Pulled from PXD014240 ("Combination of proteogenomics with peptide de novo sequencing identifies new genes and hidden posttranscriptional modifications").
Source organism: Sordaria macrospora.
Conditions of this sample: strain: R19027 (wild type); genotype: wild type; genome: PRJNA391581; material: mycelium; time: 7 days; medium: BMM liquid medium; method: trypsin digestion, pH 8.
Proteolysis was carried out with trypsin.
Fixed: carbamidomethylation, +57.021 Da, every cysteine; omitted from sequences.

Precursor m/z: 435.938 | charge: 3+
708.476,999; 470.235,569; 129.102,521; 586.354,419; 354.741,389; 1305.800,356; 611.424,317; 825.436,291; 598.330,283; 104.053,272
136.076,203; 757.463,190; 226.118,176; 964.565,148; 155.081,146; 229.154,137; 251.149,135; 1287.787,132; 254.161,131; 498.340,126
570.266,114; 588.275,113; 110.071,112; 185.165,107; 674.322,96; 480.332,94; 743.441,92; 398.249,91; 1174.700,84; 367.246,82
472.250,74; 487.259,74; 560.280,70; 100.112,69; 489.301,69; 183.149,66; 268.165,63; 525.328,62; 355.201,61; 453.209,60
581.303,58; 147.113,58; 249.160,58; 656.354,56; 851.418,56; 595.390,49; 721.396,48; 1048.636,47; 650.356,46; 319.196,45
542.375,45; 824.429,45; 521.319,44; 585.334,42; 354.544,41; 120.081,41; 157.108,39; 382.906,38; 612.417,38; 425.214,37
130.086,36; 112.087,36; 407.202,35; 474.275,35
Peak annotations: immonium R-NH3 at 112.087; y2 at 229.154; b2 at 254.161; y6++ at 354.741; internal PLR at 367.246; b4-NH3 at 453.209; b4 at 470.235; b8-NH3++ at 474.275; y4-H2O at 480.332; y4 at 498.340; b5-NH3 at 581.303; b5 at 598.330; y5 at 611.424; y6 at 708.476; b8 at 964.565; b10 at 1174.700; precursor at 1305.800
Candidate peptides: {"RPTDKPLRLPL": "very high"}
Molecular formula: C59H104N18O15 | Share of listed intensity explained: 45% | Bonds covered: 8 of 10 | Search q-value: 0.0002 | Measured neutral mass: 1304.792 Da | Residues whose order the peaks leave open: R1-P2, T3-D4